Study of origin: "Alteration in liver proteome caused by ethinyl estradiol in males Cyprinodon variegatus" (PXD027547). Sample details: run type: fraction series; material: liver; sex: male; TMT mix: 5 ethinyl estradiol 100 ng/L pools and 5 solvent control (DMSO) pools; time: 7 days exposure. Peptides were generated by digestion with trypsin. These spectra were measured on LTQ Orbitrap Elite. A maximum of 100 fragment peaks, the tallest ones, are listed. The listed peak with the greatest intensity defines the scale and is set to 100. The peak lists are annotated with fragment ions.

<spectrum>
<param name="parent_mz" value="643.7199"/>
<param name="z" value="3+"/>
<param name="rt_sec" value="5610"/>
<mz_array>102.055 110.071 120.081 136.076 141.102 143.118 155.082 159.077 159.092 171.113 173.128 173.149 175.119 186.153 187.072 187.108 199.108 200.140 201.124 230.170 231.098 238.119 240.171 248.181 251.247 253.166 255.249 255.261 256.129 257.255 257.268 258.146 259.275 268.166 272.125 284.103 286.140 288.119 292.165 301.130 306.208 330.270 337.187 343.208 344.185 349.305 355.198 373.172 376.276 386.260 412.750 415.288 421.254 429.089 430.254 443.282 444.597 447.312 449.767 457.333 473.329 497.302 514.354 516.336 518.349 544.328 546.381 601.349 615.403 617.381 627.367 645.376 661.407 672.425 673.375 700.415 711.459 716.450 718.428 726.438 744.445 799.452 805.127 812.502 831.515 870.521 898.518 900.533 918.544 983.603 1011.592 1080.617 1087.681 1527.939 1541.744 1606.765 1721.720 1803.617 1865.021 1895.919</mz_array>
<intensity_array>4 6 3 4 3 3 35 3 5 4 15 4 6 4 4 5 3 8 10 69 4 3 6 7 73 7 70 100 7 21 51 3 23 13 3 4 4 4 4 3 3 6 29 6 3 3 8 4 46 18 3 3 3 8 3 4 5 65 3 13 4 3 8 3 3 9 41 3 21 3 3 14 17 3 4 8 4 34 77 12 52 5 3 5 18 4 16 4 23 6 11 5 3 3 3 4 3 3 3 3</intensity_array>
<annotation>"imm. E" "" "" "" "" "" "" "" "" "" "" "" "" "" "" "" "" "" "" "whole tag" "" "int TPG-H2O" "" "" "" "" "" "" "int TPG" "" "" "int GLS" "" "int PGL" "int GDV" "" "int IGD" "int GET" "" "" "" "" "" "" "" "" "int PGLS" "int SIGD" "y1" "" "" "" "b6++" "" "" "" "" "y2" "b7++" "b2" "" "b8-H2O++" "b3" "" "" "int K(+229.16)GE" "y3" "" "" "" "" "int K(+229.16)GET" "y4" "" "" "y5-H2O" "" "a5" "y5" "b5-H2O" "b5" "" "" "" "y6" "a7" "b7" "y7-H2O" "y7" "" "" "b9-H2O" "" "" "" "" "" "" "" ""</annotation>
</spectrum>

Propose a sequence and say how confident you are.
VK(+229.16)GETPGLSIGDVAK(+229.16)
Certainty: 0.98

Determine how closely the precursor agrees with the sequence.
Using the theoretical m/z of 643.7189, one obtains an error of +1.6 ppm.

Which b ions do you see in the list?
b2, b3, b5, b6 and b7.

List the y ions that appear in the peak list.
y1, y2, y3, y4, y5, y6 and y7.